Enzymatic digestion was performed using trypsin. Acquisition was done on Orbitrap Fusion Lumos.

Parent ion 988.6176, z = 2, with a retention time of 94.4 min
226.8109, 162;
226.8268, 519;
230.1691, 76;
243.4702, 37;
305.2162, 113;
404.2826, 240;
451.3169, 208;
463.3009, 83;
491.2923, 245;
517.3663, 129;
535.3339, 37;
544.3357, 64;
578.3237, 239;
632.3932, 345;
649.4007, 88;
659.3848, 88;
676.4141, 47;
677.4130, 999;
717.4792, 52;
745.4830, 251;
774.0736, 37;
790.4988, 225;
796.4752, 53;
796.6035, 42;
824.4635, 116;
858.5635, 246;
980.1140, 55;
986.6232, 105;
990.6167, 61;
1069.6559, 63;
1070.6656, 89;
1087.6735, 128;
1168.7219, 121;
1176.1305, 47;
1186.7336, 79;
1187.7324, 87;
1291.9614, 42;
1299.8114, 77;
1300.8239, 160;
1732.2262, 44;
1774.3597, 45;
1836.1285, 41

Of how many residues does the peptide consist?
Its length is 12 residues.

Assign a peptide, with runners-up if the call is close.
[+304.2071]-VLDLLQTVIPEK[+304.2071]
Match confidence: 99%
Runners-up: -

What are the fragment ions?
- intact tag, 305.2162
- b1, 404.2826
- y1, 451.3169
- b2, 517.3663
- b3, 632.3932
- y3, 677.4130
- a4, 717.4792
- b4, 745.4830
- y4, 790.4988
- b5, 858.5635
- precursor-NH3^2+, 980.1140
- b6, 986.6232
- y6, 990.6167
- b7-H2O, 1069.6559
- b7, 1087.6735
- b8-H2O, 1168.7219
- b8, 1186.7336
- b8 isotope, 1187.7324
- b9, 1299.8114

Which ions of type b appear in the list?
b1, b2, b3, b4, b5, b6, b7, b8 and b9.